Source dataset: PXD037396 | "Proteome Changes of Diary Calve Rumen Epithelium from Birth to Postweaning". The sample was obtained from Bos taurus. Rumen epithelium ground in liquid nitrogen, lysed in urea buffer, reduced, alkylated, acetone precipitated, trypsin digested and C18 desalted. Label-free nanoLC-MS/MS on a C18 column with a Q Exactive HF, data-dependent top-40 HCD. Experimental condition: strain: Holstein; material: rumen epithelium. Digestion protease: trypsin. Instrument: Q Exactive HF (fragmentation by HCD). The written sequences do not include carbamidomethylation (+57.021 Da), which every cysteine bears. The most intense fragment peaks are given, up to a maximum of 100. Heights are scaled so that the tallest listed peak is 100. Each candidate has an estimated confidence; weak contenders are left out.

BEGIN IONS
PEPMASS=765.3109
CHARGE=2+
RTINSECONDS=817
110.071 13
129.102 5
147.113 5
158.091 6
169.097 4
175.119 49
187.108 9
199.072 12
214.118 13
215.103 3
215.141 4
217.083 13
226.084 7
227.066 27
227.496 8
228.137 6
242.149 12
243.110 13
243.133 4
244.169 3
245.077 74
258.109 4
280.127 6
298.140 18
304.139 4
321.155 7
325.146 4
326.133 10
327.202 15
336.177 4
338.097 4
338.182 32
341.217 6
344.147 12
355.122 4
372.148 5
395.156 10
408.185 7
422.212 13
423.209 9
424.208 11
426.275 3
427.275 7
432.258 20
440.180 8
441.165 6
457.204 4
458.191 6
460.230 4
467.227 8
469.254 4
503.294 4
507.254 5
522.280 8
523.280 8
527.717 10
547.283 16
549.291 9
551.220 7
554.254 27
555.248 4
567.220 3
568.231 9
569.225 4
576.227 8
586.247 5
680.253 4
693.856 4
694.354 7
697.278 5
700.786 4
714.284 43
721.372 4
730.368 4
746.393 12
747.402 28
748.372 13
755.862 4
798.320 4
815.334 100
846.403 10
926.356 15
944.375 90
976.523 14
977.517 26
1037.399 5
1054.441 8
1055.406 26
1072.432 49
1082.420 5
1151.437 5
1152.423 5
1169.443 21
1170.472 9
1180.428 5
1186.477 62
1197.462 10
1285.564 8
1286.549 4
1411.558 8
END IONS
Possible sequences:
* EDVNQETCSEYR, probability 99%
Chemical formula: C60H92N18O27S
Calculated monoisotopic mass: 1528.6100 Da
Precursor mass error: -1.8 ppm
Matched intensity: 62%
Backbone bonds with an ion: 11 of 11
Precursor neutral mass: 1528.607 Da
Peptide ends: one end was not made by the enzyme
Order not shown by the fragments: none
Peak annotations: 158.091 = y1-17, 175.119 = y1, 187.108 = internal-DV-28, 214.118 = internal-VN, 215.103 = internal-DV, 217.083 = a2, 227.066 = b2-18, 243.110 = internal-NQ, 245.077 = b2, 258.109 = internal-QE, 321.155 = y2-17, 326.133 = b3-18, 338.182 = y2, 344.147 = b3, 372.148 = internal-NQE, 440.180 = b4-18, 441.165 = b4-17, 457.204 = internal-DVNQ, 458.191 = b4, 467.227 = y3, 527.717 = y8-18^2+, 554.254 = y4, 568.231 = b5-18, 569.225 = b5-17, 586.247 = b5, 697.278 = b6-18, 700.786 = y11^2+, 714.284 = y5, 798.320 = b7-18, 815.334 = y6, 926.356 = y7-18, 944.375 = y7, 1054.441 = y8-18, 1055.406 = y8-17, 1072.432 = y8, 1169.443 = y9-17, 1186.477 = y9, 1285.564 = y10